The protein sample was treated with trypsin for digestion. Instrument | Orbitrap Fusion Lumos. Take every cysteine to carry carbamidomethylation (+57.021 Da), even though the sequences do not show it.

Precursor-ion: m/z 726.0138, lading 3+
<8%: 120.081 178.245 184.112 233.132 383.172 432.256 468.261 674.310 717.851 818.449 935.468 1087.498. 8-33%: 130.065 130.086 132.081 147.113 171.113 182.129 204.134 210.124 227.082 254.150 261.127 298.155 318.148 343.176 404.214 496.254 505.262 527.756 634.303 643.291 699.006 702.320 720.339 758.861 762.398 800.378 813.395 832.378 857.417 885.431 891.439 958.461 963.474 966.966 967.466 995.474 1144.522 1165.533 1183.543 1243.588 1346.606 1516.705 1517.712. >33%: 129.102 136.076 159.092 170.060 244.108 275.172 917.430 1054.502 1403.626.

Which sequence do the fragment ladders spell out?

Precursor neutral mass is 2175.020 Da (m/z 726.0138, charge state 3+).

y series, read from the C-terminus, starting from water plus a proton (19.018):
y1 147.113: +128.095 = K
y2 204.134: +57.021 = G
y3 275.172: +71.038 = A
y4 404.214: +129.042 = E
y5 505.262: +101.048 = T
y6 634.303: +129.041 = E
y7 762.398: +128.095 = K
y8 891.439: +129.041 = E
y9 1054.502: +163.063 = Y
y10 1183.543: +129.041 = E
y11 1346.606: +163.063 = Y
y12 1403.626: +57.020 = G
y13 1516.705: +113.079 = L/I
Beyond the last y ion, up to the whole peptide (MH+): 659.32 = a stretch that the mass alone does not identify

b fragments, read from the N-terminus, starting with one proton (1.007):
b2 244.108: +243.101 = tentatively D + Q, or E + N, or G + W, order unknown
b3 343.176: +99.068 = V

From b 343.176, y 1516.705 and the neutral mass: 317.15 = a stretch that the mass alone does not identify

Result: [243.101 Da]V[317.15 Da]LGYEYEKETEAGK, incomplete where a mass is shown. Each L may be isoleucine.

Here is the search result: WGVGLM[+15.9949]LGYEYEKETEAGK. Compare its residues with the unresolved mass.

WG weighs 243.101, for the gap of 243.101.
GLM[+15.9949] weighs 317.141, for the gap of 317.15.
Whole peptide: calculated 2175.019 Da, measured 2175.020.

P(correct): 99%
Fragment matches:
m/z 159.092: imm. W
m/z 244.108: b2
m/z 1403.626: y12
m/z 917.430: y16²⁺
m/z 1054.502: y9
m/z 136.076: imm. Y
m/z 275.172: y3
m/z 129.102: y1-H2O
m/z 1183.543: y10
m/z 720.339: p-NH3³⁺
m/z 885.431: y16-CH4SO²⁺
m/z 762.398: y7
m/z 204.134: y2
m/z 702.320: y12²⁺
m/z 758.861: y13²⁺
m/z 832.378: y14²⁺
m/z 634.303: y6
m/z 318.148: int. GLM[+15.9949]
m/z 1346.606: y11
m/z 995.474: y18²⁺
m/z 891.439: y8
m/z 505.262: y5
m/z 963.474: y18-CH4SO²⁺
m/z 1517.712: y13 M+1
m/z 1516.705: y13
m/z 800.378: y14-CH4SO²⁺
m/z 147.113: y1
m/z 967.466: y17²⁺ M+1
m/z 527.756: y9²⁺
m/z 404.214: y4
m/z 958.461: y17-NH3²⁺
m/z 966.966: y17²⁺
m/z 343.176: b3
m/z 261.127: int. LM[+15.9949]
m/z 171.113: int. GL
m/z 130.086: y1-NH3
m/z 1165.533: y10-H2O
m/z 233.132: int. LM[+15.9949]-CO